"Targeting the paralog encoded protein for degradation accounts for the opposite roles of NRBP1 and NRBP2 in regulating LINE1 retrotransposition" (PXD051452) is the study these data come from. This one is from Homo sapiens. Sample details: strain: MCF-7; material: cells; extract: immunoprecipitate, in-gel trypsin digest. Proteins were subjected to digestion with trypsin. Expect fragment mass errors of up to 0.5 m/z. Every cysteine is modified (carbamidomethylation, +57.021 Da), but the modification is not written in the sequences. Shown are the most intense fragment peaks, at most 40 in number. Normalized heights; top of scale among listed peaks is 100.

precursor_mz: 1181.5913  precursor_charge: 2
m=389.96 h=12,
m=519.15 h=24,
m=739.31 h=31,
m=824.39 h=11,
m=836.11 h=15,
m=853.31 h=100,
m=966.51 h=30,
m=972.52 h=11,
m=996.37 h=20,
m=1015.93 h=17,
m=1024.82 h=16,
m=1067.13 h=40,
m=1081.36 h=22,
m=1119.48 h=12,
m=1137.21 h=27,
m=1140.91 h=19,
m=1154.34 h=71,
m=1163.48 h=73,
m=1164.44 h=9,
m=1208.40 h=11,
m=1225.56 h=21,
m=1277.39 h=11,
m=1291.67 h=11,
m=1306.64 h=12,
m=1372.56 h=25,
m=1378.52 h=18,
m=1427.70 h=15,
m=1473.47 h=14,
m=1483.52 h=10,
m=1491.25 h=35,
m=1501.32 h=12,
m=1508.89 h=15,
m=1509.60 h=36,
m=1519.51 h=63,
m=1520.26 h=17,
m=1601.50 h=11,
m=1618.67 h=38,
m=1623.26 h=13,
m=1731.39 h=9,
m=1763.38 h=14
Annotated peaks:
389.96 → y4
519.15 → y5 +E
739.31 → y7 +GY
853.31 → y8 +N
966.51 → y9 +I
1067.13 → y10 +T
1154.34 → y11 +S
1225.56 → y12 +A
1372.56 → y13 +M(ox)
1519.51 → y14 +F
1618.67 → y15 +V
996.37 → y18++ +PYL
1024.82 → y19++ +G
1081.36 → y20++ +L
1509.60 → b14
1601.50 → y15-NH3
1015.93 → y19-H2O++
972.52 → b9-H2O
1119.48 → b10-H2O
1277.39 → b12-H2O
1378.52 → b13-H2O
1208.40 → b11 or y12-NH3
Potential peptides:
  SLLGPYLVFM(ox)ASTINGYEGTGR [almost certain]
Mods: oxidation on M10; Calculated monoisotopic mass: 2361.1675 Da; Intensity explained: 66%; Backbone bonds with an ion: 14 of 21; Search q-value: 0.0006; Species: Homo sapiens; Observed mass: 2361.168 Da